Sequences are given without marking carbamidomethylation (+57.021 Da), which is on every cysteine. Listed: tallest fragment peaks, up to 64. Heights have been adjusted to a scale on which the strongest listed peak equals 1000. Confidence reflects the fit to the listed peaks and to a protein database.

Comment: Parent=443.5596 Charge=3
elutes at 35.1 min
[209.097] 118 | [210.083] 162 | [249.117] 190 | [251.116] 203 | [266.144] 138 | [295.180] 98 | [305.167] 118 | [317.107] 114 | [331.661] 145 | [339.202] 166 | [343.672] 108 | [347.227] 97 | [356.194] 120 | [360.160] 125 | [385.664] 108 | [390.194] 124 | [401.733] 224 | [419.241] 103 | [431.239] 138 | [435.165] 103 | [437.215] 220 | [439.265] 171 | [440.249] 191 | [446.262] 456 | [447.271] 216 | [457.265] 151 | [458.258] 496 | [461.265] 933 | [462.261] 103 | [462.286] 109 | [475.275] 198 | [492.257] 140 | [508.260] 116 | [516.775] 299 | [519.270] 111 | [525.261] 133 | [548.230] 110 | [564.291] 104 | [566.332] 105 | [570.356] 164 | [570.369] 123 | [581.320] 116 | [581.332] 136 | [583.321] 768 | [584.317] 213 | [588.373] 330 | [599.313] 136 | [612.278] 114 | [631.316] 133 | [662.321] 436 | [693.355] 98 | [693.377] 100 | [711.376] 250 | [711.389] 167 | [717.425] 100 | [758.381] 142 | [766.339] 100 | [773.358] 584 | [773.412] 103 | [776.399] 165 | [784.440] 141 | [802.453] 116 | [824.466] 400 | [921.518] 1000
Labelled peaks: 446.262 = y4, 583.321 = y5 +H, 711.376 = y6 +Q, 356.194 = y6++, 824.466 = y7 +I, 921.518 = y8 +P, 461.265 = y8++, 599.313 = y10++ +FE, 516.775 = y9-H2O++, 339.202 = int PIQ, 437.215 = int HADI
Ranked matches: {"MFEPIQHADIK": "firm"}
PTMs: none; Elemental formula: C60H93N15O17S; Monoisotopic mass: 1327.6595 Da; Error: -1.9 ppm; Cleavages seen: 6 of 10; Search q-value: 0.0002; From protein: Elongation factor 2 (NEF87_001175, A0ABY6HN09)

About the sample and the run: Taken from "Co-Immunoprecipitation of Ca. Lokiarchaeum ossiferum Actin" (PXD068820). Sample: Candidatus Lokiarchaeum ossiferum. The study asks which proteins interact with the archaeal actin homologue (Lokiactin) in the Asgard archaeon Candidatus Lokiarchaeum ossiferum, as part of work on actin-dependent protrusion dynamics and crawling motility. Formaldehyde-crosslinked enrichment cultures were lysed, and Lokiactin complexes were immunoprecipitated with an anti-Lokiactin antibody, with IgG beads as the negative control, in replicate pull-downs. The sample: material: formaldehyde-crosslinked cell lysate; treatment: anti-Lokiactin antibody pull-down; extract: immunoprecipitation, on-bead digest. The digesting enzyme was trypsin. Data acquired on timsTOF HT.